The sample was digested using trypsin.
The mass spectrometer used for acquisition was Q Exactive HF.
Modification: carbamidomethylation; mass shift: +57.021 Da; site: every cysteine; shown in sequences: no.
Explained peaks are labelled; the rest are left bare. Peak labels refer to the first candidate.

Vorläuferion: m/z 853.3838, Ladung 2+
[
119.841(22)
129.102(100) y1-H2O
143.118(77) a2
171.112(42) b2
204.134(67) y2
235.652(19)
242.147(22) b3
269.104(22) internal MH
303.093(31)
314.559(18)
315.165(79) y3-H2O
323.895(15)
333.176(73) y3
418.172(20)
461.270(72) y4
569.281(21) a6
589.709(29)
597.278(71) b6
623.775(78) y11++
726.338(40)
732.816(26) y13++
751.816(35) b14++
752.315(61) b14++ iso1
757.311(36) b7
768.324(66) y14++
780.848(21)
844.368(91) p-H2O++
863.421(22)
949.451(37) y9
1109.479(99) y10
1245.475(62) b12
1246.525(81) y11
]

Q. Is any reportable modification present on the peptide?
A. No, none.

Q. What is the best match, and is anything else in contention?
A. GIASMHCSANTDKEGK (very strong)